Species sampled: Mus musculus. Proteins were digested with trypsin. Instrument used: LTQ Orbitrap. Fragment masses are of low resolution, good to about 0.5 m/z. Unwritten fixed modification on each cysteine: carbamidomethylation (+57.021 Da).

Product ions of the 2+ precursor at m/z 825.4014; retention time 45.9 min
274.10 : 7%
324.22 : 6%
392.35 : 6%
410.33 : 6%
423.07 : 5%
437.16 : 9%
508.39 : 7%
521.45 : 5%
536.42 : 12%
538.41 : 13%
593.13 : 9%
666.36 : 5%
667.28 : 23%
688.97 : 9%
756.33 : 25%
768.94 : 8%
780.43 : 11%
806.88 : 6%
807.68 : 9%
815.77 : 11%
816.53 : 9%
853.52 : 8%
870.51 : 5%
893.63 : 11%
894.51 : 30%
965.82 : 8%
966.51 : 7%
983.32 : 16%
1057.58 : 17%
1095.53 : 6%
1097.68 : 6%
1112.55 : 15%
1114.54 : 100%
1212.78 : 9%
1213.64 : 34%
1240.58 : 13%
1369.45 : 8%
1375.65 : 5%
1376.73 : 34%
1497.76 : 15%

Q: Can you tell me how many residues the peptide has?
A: Length: 13 residues.

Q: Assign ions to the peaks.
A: y3 (410.33), y4 (538.41), y5 (667.28), y6 (780.43), y7 (894.51), y8 (1057.58), y9 (1114.54), y10 (1213.64), y11 (1376.73), y11++ (688.97), y12++ (768.94), b2 (274.10), b3 (437.16), b4 (536.42), b5 (593.13), b6 (756.33), b7 (870.51), b9 (1112.55), b10 (1240.58), b12 (1497.76), y3-H2O (392.35), y9-NH3 (1097.68), b8-NH3 (966.51), b9-NH3 (1095.53), a4 (508.39)

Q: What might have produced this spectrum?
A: LCYVGYNIEQEQK(+6) (very strong, 99%)

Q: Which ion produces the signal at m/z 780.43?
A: mz=780.43; ion=y6; description=the last 6 residues (IEQEQK), charge 1+

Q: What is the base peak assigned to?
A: The peak at m/z 1114.54 is the ion y9, which here means the last 9 residues (GYNIEQEQK), charge 1+.